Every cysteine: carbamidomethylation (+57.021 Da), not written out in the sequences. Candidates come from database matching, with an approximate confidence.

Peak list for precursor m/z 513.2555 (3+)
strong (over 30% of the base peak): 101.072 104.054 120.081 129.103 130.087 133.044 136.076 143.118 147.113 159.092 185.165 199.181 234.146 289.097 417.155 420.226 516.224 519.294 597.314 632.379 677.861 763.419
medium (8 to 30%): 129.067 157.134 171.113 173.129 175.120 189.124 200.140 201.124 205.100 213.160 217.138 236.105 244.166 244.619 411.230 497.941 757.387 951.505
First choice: AGCQVASTMLVWSK
Probability: 99%
Mods: only the fixed ones
Elemental formula: C66H108N18O20S2
Calculated mass: 1536.7429 Da
Precursor mass error: +1.2 ppm
Share of listed intensity explained: 67%
Backbone bonds with an ion: 11 of 13
Marked peaks:
  147.113 y1
  234.146 y2
  420.226 y3
  519.294 y4
  632.379 y5
  763.419 y6
  951.505 y8
  129.067 b2
  289.097 b3
  417.155 b4
  516.224 b5
  129.103 y1-H2O
  130.087 y1-NH3
  101.072 a2
  143.118 internal VA-CO
  171.113 internal VA
  185.165 internal LV-CO
  213.160 internal LV
  104.054 imm M
  133.044 imm C(cam)
  159.092 imm W

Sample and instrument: The sample originates from Homo sapiens. Sample details: material: colorectal tissue, microdissected cells (FFPE); clinical group: cancer. The protein sample was treated with trypsin for digestion. Fragmentation was done with HCD.